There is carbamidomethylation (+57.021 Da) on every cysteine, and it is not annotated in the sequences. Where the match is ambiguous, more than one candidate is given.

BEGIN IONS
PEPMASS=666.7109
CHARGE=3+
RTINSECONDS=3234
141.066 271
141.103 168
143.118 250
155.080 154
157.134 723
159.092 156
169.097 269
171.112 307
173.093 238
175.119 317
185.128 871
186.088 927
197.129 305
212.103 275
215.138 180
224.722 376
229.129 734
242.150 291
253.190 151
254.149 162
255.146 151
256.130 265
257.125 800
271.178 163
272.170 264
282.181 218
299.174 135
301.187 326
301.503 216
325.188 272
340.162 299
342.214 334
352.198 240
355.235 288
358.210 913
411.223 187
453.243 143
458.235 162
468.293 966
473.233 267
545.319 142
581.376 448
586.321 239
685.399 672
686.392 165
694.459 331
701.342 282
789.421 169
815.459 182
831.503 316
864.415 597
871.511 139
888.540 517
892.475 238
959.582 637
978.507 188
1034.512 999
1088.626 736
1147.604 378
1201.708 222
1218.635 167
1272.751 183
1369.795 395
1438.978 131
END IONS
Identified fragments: y1 (175.12) | y2 (272.17) | y4 (468.29) | y5 (581.38) | y6 (694.46) | y8 (888.54) | y9 (959.58) | y10 (1088.63) | y11 (1201.71) | y12 (1272.75) | y13 (1369.80) | y13^2+ (685.40) | y17^2+ (871.51) | b3 (186.09) | b4 (257.13) | y2-NH3 (255.15) | b5-H2O (352.20) | b6-H2O (453.24) | a4 (229.13) | int(GAL) (242.15) | int(ASP) (256.13) | int(PAL) (282.18) | int(GGAL) (299.17) | int(PALE) (411.22)
Suggested sequence: AGGALTASPALEAGHLLPVPR - 99%
PTMs: none; Chemical formula: C89H148N26O26; Calculated mass: 1997.1058 Da; Matched intensity: 45%; Bond coverage: 13 of 20; Residues the ladder does not order: A1-G3, L5-S8, G14-H15, P18-V19

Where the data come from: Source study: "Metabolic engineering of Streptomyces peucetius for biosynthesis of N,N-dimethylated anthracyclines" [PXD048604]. Sample: Streptomyces peucetius subsp. caesius. Protein digestion was performed with trypsin. Peptides were fragmented with HCD and the spectra were recorded on Q Exactive HF.